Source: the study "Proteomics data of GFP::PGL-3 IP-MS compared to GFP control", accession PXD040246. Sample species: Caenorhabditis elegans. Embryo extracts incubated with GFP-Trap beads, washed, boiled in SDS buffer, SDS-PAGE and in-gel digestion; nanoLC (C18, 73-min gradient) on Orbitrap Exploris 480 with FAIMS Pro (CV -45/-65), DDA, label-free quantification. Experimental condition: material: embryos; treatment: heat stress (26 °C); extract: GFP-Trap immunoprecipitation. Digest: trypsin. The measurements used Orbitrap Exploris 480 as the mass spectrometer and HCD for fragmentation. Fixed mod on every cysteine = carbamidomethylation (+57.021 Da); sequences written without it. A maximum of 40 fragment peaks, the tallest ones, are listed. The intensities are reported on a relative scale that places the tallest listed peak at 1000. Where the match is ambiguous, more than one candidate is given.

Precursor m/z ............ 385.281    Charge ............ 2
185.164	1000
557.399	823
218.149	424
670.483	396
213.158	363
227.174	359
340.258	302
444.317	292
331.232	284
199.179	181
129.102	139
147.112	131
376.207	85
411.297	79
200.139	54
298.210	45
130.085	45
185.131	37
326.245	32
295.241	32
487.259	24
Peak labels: 147.112 is y1 +K, 218.149 is y2 +A, 331.232 is y3 +I, 444.317 is y4 +L, 557.399 is y5 +L, 670.483 is y6 +L, 213.158 is b2 +VL, 326.245 is b3 +L, 129.102 is y1-H2O, 130.085 is y1-NH3, 200.139 is y2-H2O, 185.164 is a2, 199.179 is int(LL-CO), 227.174 is int(LL), 298.210 is int(LIA), 340.258 is int(LLL), 411.297 is int(LLIA)
What it could be:
1. VLLLIAK (confidence 99%)
Mods: none; Elemental formula: C38H72N8O8; Explained intensity: 97%; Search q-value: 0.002; Residues whose order the peaks leave open: none